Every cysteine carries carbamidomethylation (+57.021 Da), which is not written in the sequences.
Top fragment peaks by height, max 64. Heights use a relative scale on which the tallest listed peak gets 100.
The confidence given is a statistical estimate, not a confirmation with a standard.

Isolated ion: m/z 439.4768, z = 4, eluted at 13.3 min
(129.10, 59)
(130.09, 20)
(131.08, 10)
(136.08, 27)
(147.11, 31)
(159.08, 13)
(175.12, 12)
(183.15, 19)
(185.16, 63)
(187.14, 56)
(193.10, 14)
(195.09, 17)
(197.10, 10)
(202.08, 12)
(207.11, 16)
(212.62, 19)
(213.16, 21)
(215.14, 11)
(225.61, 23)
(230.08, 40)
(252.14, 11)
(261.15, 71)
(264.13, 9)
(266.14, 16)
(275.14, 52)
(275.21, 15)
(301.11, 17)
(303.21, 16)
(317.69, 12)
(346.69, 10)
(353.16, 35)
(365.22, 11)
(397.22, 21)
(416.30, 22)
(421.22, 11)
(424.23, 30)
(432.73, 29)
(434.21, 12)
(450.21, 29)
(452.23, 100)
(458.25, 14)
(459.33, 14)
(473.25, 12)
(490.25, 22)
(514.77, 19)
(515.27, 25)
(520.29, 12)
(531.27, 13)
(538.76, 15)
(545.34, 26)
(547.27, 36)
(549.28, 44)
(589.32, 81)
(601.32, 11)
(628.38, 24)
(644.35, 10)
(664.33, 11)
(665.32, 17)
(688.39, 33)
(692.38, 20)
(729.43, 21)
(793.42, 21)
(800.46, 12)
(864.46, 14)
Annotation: 147.11 = y1 +K, 303.21 = y2 +R, 416.30 = y3 +L, 545.34 = y4 +E, 692.38 = y5 +M(ox), 346.69 = y5++, 793.42 = y6 +T, 397.22 = y6++, 864.46 = y7 +A, 432.73 = y7++, 490.25 = y8++ +D, 547.27 = y9++ +N, 159.08 = b2 +TG, 353.16 = b4 +HG, 452.23 = b5 +V, 549.28 = b6 +P, 275.14 = b6++, 129.10 = y1-H2O, 130.09 = y1-NH3, 628.38 = y5-CH4SO, 729.43 = y6-CH4SO, 365.22 = y6-CH4SO++, 800.46 = y7-CH4SO, 458.25 = y8-CH4SO++, 515.27 = y9-CH4SO++, 538.76 = y9-NH3++, 434.21 = b5-H2O, 531.27 = b6-H2O, 266.14 = b6-H2O++, 644.35 = b7-H2O, 131.08 = a2, 424.23 = a5, 301.11 = internal-NDA
Best hit: TGHGVPINDATM(ox)ELRK, 0.99
Mods: oxidation on M12; Molecular formula: C73H123N23O25S; Calculated monoisotopic mass: 1753.8781 Da; Mass error: -0.0 ppm; Matched intensity: 53%; Bond coverage: 13 of 15; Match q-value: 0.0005; Protein: H(2):CoB-CoM heterodisulfide,ferredoxin reductase subunit C (hdrC, O27906); Organism: Methanothermobacter thermautotrophicus

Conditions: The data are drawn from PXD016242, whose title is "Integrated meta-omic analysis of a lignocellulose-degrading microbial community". Experimental condition: organism: SEM1b microbial consortium (Ruminiclostridium thermocellum, Coprothermobacter proteolyticus, Methanothermobacter thermautotrophicus and others); material: cells from culture; medium: spruce cellulose medium; time: 13 h. Digestion protease: trypsin. Mass spectrometer Q Exactive, fragmentation HCD.